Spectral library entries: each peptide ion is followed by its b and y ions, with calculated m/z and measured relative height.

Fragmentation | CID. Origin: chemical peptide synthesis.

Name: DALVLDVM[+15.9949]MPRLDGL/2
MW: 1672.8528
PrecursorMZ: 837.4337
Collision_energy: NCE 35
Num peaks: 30
300.155 17 b3
304.150 2 y3
399.224 25 b4
401.218 2 y7^2
417.234 22 y4
512.308 18 b5
573.336 6 y5
581.783 2 y10^2
627.335 12 b6
629.320 10 b11^2
638.325 7 y11^2
670.388 100 y6
685.862 4 b12^2
687.860 23 y12^2
726.403 28 b7
743.376 20 b13^2
744.402 52 y13^2
771.886 55 b14^2
779.920 4 y14^2
801.429 55 y7
873.439 33 b8
948.464 49 y8
1004.479 58 b9
1047.533 18 y9
1101.532 4 b10
1162.559 44 y10
1257.633 8 b11
1275.644 47 y11
1370.717 5 b12
1374.712 6 y12

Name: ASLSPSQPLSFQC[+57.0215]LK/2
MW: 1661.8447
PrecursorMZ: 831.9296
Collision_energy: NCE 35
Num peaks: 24
359.193 6 b4
420.228 4 y3
543.277 1 b6
548.286 6 y4
560.795 2 y9^2
652.837 100 y11^2
671.336 15 b7
695.354 9 y5
696.353 44 y12^2
752.895 9 y13^2
782.387 16 y6
796.411 1 y14^2
881.473 6 b9
895.471 2 y7
968.505 3 b10
992.523 89 y8
1115.573 3 b11
1120.582 6 y9
1207.614 5 y10
1243.632 4 b12
1304.667 46 y11
1391.699 5 y12
1403.662 1 b13
1516.746 4 b14

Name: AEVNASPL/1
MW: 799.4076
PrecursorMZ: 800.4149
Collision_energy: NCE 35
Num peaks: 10
229.155 1 y2
300.155 2 b3
316.187 2 y3
387.224 3 y4
414.198 3 b4
485.235 13 b5
501.267 3 y5
572.267 100 b6
600.335 4 y6
669.320 2 b7

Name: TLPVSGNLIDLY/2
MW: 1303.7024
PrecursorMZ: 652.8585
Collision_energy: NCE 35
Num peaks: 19
215.139 8 b2
295.165 21 y2
312.192 6 b3
410.192 37 y3
411.260 48 b4
498.292 13 b5
523.276 31 y4
555.314 7 b6
636.360 35 y5
669.357 11 b7
750.403 6 y6
782.441 28 b8
807.425 12 y7
894.457 85 y8
895.525 100 b9
993.525 5 y9
1010.552 60 b10
1090.578 11 y10
1123.636 85 b11

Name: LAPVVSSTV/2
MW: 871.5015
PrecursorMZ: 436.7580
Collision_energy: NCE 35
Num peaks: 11
185.128 3 b2
219.134 6 y2
306.166 15 y3
381.250 7 b4
393.198 38 y4
480.318 100 b5
492.266 13 y5
567.350 42 b6
654.382 10 b7
688.388 5 y7
755.430 11 b8

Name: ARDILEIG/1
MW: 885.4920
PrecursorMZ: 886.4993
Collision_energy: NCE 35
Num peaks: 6
343.172 11 b3
456.257 5 b4
569.341 12 b5
698.383 100 b6
811.467 29 b7
815.462 2 y7

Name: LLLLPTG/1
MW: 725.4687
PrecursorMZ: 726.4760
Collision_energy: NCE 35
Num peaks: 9
227.175 25 b2
274.140 78 y3
340.259 94 b3
387.224 17 y4
453.344 100 b4
500.308 8 y5
550.396 9 b5
613.392 2 y6
651.444 12 b6

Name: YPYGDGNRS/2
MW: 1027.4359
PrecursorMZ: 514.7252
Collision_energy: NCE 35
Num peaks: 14
261.123 18 b2
262.151 2 y2
376.194 4 y3
384.667 22 y7^2
424.187 17 b3
433.215 100 y4
462.204 10 b8^2
481.208 4 b4
548.242 8 y5
596.235 8 b5
605.264 44 y6
767.299 1 b7
768.327 49 y7
865.380 8 y8

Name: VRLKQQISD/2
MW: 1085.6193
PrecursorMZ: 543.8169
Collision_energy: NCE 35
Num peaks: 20
221.077 15 y2
249.182 4 b4^2
256.177 18 b2
313.211 12 b5^2
334.161 10 y3
359.690 3 y6^2
369.261 22 b3
377.240 8 b6^2
416.232 14 y7^2
433.782 100 b7^2
462.219 9 y4
477.298 58 b8^2
494.283 6 y8^2
497.356 47 b4
590.278 6 y5
625.414 26 b5
718.373 4 y6
753.473 33 b6
831.457 16 y7
866.557 13 b7

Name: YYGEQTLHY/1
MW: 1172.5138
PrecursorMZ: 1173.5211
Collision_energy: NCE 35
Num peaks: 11
432.224 3 y3
513.198 2 b4
533.272 6 y4
641.257 4 b5
661.330 3 y5
742.304 3 b6
790.373 2 y6
847.394 15 y7
855.388 12 b7
992.447 100 b8
1010.458 12 y8

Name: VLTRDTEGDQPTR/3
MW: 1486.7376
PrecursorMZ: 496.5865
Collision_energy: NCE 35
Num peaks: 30
175.119 2 y1
187.113 3 y3^2
213.160 10 b2
251.143 2 y4^2
276.167 2 y2
308.656 2 y5^2
337.167 5 y6^2
343.695 1 b6^2
373.219 47 y3
401.688 1 y7^2
408.217 6 b7^2
436.727 3 b8^2
452.212 2 y8^2
470.309 1 b4
501.278 5 y4
558.270 15 b10^2
585.336 1 b5
587.776 3 y10^2
616.305 4 y5
638.300 100 y11^2
657.320 2 b12^2
673.326 13 y6
686.383 5 b6
694.842 12 y12^2
802.369 1 y7
815.426 7 b7
872.447 2 b8
903.417 2 y8
987.474 2 b9
1115.533 1 b10

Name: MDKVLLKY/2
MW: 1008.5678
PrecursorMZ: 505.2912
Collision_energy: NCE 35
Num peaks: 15
182.081 37 y1
247.075 8 b2
310.176 32 y2
375.170 9 b3
382.257 34 y6^2
414.754 16 b7^2
423.260 40 y3
439.771 3 y7^2
474.238 29 b4
536.344 29 y4
587.322 28 b5
635.413 52 y5
700.406 100 b6
763.508 32 y6
828.501 45 b7